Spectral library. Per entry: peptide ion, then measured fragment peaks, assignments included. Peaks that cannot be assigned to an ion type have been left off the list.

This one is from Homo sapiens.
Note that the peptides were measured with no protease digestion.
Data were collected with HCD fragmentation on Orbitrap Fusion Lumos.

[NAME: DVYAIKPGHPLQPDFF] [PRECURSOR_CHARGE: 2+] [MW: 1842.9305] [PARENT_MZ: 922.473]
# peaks
{120.081, 160} immonium F
{136.076, 613} immonium Y
{187.108, 489} a2
{213.087, 432} int(PD)
{215.102, 291} b2
{235.108, 227} int(YA)
{292.141, 138} int(PGH)
{313.154, 316} y2
{339.203, 308} int(PLQ)
{360.155, 348} b3-H2O
{378.166, 927} b3
{420.235, 194} int(KPGH)
{449.203, 999} b4
{491.261, 130} b9++
{525.234, 631} y4
{562.286, 158} b5
{630.333, 477} int(PGHPLQ)
{635.281, 220} y5-H2O
{863.430, 316} y7
{981.515, 471} b9
{1154.561, 563} y10
{1191.656, 178} b11
{1282.655, 414} y11
{1319.713, 548} b12
Confidence: 0.99

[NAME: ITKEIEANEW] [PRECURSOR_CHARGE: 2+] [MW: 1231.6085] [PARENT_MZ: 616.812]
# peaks
{159.092, 508} immonium W
{187.144, 387} a2
{205.097, 999} y1
{215.139, 298} b2
{230.150, 130} int(TK)
{243.134, 118} int(EI)
{244.093, 475} int(NE)
{315.130, 188} int(EAN)
{316.129, 776} y2-H2O
{343.234, 141} b3
{454.266, 146} b4-H2O
{472.277, 464} b4
{500.273, 119} int(KEIE)
{585.363, 310} b5
{714.403, 296} b6
{767.428, 132} b7-H2O
{785.441, 314} b7
{899.487, 348} b8
{1001.449, 150} y8-NH3
{1010.520, 115} b9-H2O
{1011.503, 179} b9-NH3
{1018.482, 246} y8
{1028.527, 464} b9
{1102.507, 243} y9-NH3
{1119.530, 204} y9
Confidence: 0.99

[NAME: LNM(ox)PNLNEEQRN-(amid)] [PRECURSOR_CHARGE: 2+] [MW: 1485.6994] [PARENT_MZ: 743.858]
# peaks
{211.108, 25} b2-NH3
{212.102, 26} int(PN)
{228.134, 188} b2
{262.086, 37} int(NM(ox))
{311.171, 49} b3-CH4SO
{375.170, 177} b3
{545.279, 77} y4
{548.264, 23} y9-NH3++
{556.776, 89} y9++
{598.295, 73} y10-CH4SO++
{621.292, 26} y10-H2O++
{621.783, 45} y10-NH3++
{630.293, 88} y10++
{674.323, 58} y5
{711.858, 177} prec-CH4SO++
{771.340, 21} y6-NH3
{788.365, 185} y6
{901.450, 94} y7
{1015.491, 67} y8
{1095.520, 84} y9-NH3
{1112.544, 999} y9
{1195.580, 30} y10-CH4SO
{1259.583, 34} y10
Confidence: 0.99

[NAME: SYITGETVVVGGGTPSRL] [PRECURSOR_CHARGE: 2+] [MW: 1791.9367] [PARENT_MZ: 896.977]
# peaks
{136.076, 117} immonium Y
{215.139, 96} int(IT)
{223.108, 330} a2
{251.103, 448} b2
{288.119, 89} int(TGE)
{364.187, 91} b3
{455.261, 82} y4-NH3
{465.234, 113} b4
{472.288, 320} y4
{573.337, 80} y5
{651.301, 57} b6
{687.380, 209} y7
{734.336, 82} b7-H2O
{744.401, 999} y8
{752.346, 84} b7
{833.403, 107} b8-H2O
{843.469, 694} y9
{932.471, 62} b9-H2O
{942.537, 997} y10
{1041.605, 381} y11
{1142.652, 554} y12
{1271.694, 211} y13
{1328.718, 590} y14
{1429.764, 577} y15
{1542.844, 77} y16
Confidence: 0.99

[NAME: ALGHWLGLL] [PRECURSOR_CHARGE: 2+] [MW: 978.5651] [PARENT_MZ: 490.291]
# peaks
{132.102, 999} y1
{157.133, 356} a2
{159.091, 198} immonium W
{185.128, 155} b2
{245.185, 155} y2
{565.286, 200} b5
{678.373, 184} b6
{735.395, 492} b7
{848.481, 187} b8
Confidence: 0.99